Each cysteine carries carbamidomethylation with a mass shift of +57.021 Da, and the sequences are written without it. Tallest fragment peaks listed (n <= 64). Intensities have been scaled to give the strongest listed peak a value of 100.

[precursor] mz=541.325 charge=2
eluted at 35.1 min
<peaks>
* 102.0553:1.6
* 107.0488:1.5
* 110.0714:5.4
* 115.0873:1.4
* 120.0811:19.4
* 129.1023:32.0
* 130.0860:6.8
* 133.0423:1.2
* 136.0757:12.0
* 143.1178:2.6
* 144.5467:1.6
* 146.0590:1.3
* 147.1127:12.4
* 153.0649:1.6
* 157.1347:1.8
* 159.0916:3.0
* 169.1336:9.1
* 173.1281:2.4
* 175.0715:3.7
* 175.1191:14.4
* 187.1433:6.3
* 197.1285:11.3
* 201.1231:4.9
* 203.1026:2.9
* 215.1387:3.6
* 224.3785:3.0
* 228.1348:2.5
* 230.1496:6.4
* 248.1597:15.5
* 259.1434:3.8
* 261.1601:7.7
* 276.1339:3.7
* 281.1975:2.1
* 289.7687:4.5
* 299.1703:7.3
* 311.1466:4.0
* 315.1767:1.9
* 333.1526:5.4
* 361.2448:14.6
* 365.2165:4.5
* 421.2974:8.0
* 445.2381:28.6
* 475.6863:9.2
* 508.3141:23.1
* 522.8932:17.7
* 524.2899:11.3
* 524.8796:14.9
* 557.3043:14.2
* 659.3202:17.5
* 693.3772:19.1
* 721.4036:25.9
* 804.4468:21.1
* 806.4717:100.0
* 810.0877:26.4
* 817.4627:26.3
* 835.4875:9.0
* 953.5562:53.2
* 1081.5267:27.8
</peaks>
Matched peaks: imm(F) = 120.0811 | y1-H2O = 129.1023 | y1-NH3 = 130.0860 | y1 = 147.1127 | internal LT-CO = 187.1433 | internal LT-H2O = 197.1285 | internal LT = 215.1387 | internal NL = 228.1348 | y2-H2O = 230.1496 | y2 = 248.1597 | b2-NH3 = 259.1434 | internal LF = 261.1601 | internal ANL = 299.1703 | y3 = 361.2448 | y4 = 508.3141 | b5-NH3 = 557.3043 | b6 = 721.4036 | y7 = 806.4717 | b7-NH3 = 817.4627 | y8 = 953.5562
Assignment: KFANLFLTK
Confidence: very strong, 99%
PTMs: none; Calculated mass: 1080.6332 Da; Intensity explained: 56%; Backbone bonds with an ion: 6 of 8; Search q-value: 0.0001; Protein: Small ribosomal subunit protein uS3c (rps3, Q08365); Protein positions: 289-297; Organism: Chlamydomonas reinhardtii; Precursor neutral mass: 1080.635 Da; Residues the ladder does not order: A3-L5

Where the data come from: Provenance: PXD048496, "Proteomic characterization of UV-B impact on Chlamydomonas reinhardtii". In terms of species, the sample is from Chlamydomonas reinhardtii. Cells disrupted with glass beads; membrane-enriched pellet solubilized in SDS/Laemmli, stacked in NuPAGE gel, in-gel trypsin digestion; nanoLC-MS/MS on a C18 column with 120-min gradient, Q Exactive HF, label-free. Protein cleavage by trypsin. Spectra were acquired on Q Exactive HF.